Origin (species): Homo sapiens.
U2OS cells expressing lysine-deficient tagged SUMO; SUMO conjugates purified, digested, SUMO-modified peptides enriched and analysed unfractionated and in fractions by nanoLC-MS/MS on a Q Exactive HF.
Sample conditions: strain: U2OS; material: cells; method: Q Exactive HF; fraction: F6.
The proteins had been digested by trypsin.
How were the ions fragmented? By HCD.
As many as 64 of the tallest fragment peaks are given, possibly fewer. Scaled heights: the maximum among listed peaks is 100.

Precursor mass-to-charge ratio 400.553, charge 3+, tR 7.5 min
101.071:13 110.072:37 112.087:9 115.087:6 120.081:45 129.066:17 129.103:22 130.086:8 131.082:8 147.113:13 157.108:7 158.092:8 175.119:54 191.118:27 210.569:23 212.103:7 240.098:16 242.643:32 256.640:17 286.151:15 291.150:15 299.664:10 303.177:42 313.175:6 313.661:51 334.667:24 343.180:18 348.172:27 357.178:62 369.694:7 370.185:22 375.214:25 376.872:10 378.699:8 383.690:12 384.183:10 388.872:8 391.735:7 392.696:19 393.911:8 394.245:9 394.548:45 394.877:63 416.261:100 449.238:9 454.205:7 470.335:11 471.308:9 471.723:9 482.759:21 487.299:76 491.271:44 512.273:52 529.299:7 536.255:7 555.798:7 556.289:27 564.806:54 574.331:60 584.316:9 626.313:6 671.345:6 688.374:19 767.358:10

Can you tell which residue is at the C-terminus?
Arginine, R.

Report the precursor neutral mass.
Result 1198.637 Da; calc: (m/z − 1.00728) × 3.

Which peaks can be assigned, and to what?
imm. Q	101.071
imm. H	110.072
imm. R-17	112.087
imm. F	120.081
y1-18	157.108
y1-17	158.092
y1	175.119
a2	191.118
b4^2+	256.640
y2-17	286.151
y2	303.177
b5^2+	313.661
b6-18^2+	348.172
b6^2+	357.178
b3	375.214
y9^3+	376.872
b7-18^2+	383.690
b7-17^2+	384.183
b7^2+	392.696
prec-18^3+	394.548
prec-17^3+	394.877
y3	416.261
b8^2+	449.238
y8-17^2+	482.759
y4	487.299
y8^2+	491.271
b4	512.273
y9-18^2+	555.798
y9-17^2+	556.289
y9^2+	564.806
y5	574.331
b5	626.313
y6-17	671.345
y6	688.374
b7-17	767.358

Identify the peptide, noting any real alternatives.
AFRHNSALQR (confidence 99%)